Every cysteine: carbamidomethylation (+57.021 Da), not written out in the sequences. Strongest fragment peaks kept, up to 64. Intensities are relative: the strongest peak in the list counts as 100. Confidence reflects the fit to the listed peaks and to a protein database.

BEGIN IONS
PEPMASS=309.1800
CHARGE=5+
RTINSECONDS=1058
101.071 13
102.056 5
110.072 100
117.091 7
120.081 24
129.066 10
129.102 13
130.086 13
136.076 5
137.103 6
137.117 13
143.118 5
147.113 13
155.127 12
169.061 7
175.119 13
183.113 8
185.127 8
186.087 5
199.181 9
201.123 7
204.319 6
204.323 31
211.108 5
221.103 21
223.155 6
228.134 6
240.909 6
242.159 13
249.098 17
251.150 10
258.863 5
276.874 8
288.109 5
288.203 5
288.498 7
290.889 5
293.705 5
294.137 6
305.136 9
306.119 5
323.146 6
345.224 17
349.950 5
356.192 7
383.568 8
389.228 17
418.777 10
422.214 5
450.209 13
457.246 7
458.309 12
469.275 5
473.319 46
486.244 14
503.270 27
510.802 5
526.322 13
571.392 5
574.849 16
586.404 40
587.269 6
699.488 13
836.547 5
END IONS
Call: AGQHPSQHLIGLRK
Posterior probability: 99%
Formula: C67H112N24O18 | Explained intensity: 43% | Protein match: Vezatin (VEZT, Q9HBM0) | Residues: 247-260 | Protein's organism: Homo sapiens | Measured neutral mass: 1540.864 Da | Stretches of unproven order: A1-G2, Q3-H4, S6-Q7, G11-R13
Assignments:
110.072	imm. H
473.319	y4
586.404	y5
574.849	y10++
129.102	y1-H2O
699.488	y6
147.113	y1
450.209	internal-QHPS
101.071	a2
130.086	y1-NH3
526.322	y9++
418.777	y7++
129.066	b2
383.568	y10+++
323.146	internal-GQH
293.705	y5++
836.547	y7

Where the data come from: The origin of the sample is Homo sapiens. Sample details: strain: HEK293; material: cells; method: SILAC labelling; fraction: 06. The digestion used trypsin. Precursors were fragmented using HCD.